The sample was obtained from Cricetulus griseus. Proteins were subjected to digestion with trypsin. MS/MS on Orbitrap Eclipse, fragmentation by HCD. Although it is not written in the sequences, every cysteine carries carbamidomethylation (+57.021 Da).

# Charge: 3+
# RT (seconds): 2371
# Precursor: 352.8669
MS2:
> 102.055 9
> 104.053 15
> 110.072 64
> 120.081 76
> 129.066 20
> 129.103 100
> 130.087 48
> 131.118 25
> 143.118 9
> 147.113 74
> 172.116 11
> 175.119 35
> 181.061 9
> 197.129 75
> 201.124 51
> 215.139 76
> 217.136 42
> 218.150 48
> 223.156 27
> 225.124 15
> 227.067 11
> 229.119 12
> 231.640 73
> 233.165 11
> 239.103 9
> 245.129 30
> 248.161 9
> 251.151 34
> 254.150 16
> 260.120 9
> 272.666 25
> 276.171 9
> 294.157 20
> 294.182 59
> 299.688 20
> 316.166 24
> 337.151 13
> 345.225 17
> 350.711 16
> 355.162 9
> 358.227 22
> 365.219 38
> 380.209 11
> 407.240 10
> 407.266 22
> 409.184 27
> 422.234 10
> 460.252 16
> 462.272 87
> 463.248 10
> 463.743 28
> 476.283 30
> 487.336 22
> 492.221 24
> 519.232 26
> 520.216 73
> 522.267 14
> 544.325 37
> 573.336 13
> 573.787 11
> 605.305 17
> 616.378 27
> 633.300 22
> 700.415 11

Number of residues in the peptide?
A total of 9 residues.

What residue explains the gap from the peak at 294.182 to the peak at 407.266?
Gap of 113.084 observed, consistent with residue mass 113.084 for leucine or isoleucine (L/I).

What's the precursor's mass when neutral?
Computed: 1055.579 Da. Method: (m/z − 1.00728) × 3.

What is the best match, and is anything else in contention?
  LQDGVHIFK (0.99)

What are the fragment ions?
129.103 -> y1-H2O, 120.081 -> immonium F, 147.113 -> y1, 110.072 -> immonium H, 294.182 -> y2, 130.087 -> y1-NH3, 544.325 -> y4, 463.743 -> y8-NH3++, 409.184 -> internal-DGVH, 272.666 -> y4++, 633.300 -> b6-NH3, 407.266 -> y3, 294.157 -> internal-GVH, 350.711 -> y6++, 225.124 -> b2-NH3, 700.415 -> y6, 463.248 -> y8-H2O++, 407.240 -> internal-GVHI, 276.171 -> y2-H2O

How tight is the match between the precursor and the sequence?
Theory gives m/z 352.8661; the error is then +2.4 ppm.

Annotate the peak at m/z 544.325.
The peak at m/z 544.325 is the ion y4, which here means the last 4 residues (HIFK), charge 1+.

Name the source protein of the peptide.
U3 small nucleolar RNA-associated protein 11 (Utp11, G3HE02), residues 75 to 83.